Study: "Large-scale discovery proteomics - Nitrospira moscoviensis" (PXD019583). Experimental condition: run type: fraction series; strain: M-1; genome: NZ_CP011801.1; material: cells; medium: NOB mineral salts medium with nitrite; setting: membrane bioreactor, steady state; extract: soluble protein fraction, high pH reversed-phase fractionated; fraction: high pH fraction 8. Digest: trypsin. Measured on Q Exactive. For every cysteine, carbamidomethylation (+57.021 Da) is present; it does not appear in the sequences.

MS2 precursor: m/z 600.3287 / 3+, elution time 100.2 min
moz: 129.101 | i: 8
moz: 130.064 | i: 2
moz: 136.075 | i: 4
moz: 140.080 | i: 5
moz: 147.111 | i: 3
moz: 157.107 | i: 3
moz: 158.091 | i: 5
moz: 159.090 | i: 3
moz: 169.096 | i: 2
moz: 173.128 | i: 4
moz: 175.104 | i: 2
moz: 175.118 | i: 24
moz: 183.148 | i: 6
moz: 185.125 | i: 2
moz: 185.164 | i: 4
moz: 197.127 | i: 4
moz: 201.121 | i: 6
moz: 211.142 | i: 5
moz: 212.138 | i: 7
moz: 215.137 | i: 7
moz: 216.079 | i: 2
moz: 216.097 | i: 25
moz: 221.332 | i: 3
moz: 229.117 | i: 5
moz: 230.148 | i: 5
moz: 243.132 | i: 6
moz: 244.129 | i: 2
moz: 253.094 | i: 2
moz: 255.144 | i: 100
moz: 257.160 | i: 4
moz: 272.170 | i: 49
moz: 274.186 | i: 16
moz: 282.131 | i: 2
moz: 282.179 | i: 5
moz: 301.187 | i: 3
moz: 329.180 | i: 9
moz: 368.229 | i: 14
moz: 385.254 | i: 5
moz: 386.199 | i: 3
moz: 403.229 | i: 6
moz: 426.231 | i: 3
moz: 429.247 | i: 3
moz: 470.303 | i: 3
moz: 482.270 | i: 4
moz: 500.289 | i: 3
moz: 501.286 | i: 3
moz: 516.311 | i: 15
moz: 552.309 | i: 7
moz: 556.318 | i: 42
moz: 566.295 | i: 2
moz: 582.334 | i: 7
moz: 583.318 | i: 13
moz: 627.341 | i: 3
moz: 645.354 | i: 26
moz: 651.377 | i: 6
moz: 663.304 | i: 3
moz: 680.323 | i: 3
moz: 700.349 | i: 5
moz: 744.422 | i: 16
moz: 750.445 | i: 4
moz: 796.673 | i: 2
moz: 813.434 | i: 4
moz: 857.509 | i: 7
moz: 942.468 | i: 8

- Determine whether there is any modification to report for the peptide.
  No, none to report.

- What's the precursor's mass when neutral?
  1797.964 Da; that is (m/z − 1.00728) times 3.

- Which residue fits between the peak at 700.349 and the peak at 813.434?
  The spacing comes out at 113.085. That corresponds to leucine or isoleucine (L/I), residue mass 113.084.

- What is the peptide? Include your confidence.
  VDDKELLELVELEVR
P(correct): 0.99

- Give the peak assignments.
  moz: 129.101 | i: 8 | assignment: n/a
moz: 130.064 | i: 2 | assignment: n/a
moz: 136.075 | i: 4 | assignment: n/a
moz: 140.080 | i: 5 | assignment: n/a
moz: 147.111 | i: 3 | assignment: n/a
moz: 157.107 | i: 3 | assignment: y1-H2O
moz: 158.091 | i: 5 | assignment: y1-NH3
moz: 159.090 | i: 3 | assignment: n/a
moz: 169.096 | i: 2 | assignment: n/a
moz: 173.128 | i: 4 | assignment: n/a
moz: 175.104 | i: 2 | assignment: n/a
moz: 175.118 | i: 24 | assignment: y1
moz: 183.148 | i: 6 | assignment: n/a
moz: 185.125 | i: 2 | assignment: n/a
moz: 185.164 | i: 4 | assignment: n/a
moz: 197.127 | i: 4 | assignment: n/a
moz: 201.121 | i: 6 | assignment: n/a
moz: 211.142 | i: 5 | assignment: n/a
moz: 212.138 | i: 7 | assignment: n/a
moz: 215.137 | i: 7 | assignment: n/a
moz: 216.079 | i: 2 | assignment: n/a
moz: 216.097 | i: 25 | assignment: n/a
moz: 221.332 | i: 3 | assignment: n/a
moz: 229.117 | i: 5 | assignment: n/a
moz: 230.148 | i: 5 | assignment: n/a
moz: 243.132 | i: 6 | assignment: n/a
moz: 244.129 | i: 2 | assignment: n/a
moz: 253.094 | i: 2 | assignment: n/a
moz: 255.144 | i: 100 | assignment: n/a
moz: 257.160 | i: 4 | assignment: y2-NH3
moz: 272.170 | i: 49 | assignment: n/a
moz: 274.186 | i: 16 | assignment: y2
moz: 282.131 | i: 2 | assignment: n/a
moz: 282.179 | i: 5 | assignment: n/a
moz: 301.187 | i: 3 | assignment: n/a
moz: 329.180 | i: 9 | assignment: n/a
moz: 368.229 | i: 14 | assignment: n/a
moz: 385.254 | i: 5 | assignment: n/a
moz: 386.199 | i: 3 | assignment: y3-NH3
moz: 403.229 | i: 6 | assignment: y3
moz: 426.231 | i: 3 | assignment: n/a
moz: 429.247 | i: 3 | assignment: n/a
moz: 470.303 | i: 3 | assignment: n/a
moz: 482.270 | i: 4 | assignment: n/a
moz: 500.289 | i: 3 | assignment: n/a
moz: 501.286 | i: 3 | assignment: n/a
moz: 516.311 | i: 15 | assignment: y4
moz: 552.309 | i: 7 | assignment: n/a
moz: 556.318 | i: 42 | assignment: n/a
moz: 566.295 | i: 2 | assignment: n/a
moz: 582.334 | i: 7 | assignment: n/a
moz: 583.318 | i: 13 | assignment: n/a
moz: 627.341 | i: 3 | assignment: y5-H2O
moz: 645.354 | i: 26 | assignment: y5
moz: 651.377 | i: 6 | assignment: n/a
moz: 663.304 | i: 3 | assignment: n/a
moz: 680.323 | i: 3 | assignment: n/a
moz: 700.349 | i: 5 | assignment: b6
moz: 744.422 | i: 16 | assignment: y6
moz: 750.445 | i: 4 | assignment: n/a
moz: 796.673 | i: 2 | assignment: n/a
moz: 813.434 | i: 4 | assignment: b7
moz: 857.509 | i: 7 | assignment: y7
moz: 942.468 | i: 8 | assignment: b8
Likely co-fragmented peptide: QSLHDVIQEVVTLYR (3+, m/z 600.66): b2 (216.097) | b3 (329.180) | y4 (552.309) | y5 (651.377) | y6 (750.445)